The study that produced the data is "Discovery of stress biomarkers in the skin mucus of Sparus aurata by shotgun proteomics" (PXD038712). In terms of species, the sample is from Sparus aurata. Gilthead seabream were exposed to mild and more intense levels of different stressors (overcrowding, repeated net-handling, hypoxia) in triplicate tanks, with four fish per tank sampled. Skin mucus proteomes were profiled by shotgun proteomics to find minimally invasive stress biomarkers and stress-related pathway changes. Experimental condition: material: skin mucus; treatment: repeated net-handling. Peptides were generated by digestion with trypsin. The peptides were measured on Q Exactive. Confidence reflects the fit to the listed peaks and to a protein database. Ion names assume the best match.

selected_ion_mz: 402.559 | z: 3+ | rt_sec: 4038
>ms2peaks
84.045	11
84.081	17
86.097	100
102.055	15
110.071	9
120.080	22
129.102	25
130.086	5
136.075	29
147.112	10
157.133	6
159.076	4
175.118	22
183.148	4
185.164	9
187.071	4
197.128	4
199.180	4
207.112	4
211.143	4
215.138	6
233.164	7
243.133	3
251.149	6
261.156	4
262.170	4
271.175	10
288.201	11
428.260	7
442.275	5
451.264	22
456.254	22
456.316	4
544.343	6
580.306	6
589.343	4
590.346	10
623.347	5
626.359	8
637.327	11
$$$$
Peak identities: 84.045 is imm. E-H2O; 86.097 is imm. L/I; 102.055 is imm. E; 136.075 is imm. Y; 159.076 is internal GE-CO; 175.118 is y1; 187.071 is internal GE; 215.138 is internal EL-CO; 243.133 is internal EL; 271.175 is y2-NH3; 288.201 is y2; 428.260 is a4; 451.264 is y3; 456.254 is b4; 580.306 is y4; 626.359 is b6; 637.327 is y5
Proposed peptide: IRGELGEYIR
Certainty: very high
Modified residues: none
Chemical formula: C53H88N16O16
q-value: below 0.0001
From protein: Cytoplasmic dynein 1 heavy chain 1 (DYNC1H1, A0A671V6I0)
Taxon: Sparus aurata
Neutral mass: 1204.655 Da
Stretches of unproven order: I1-E4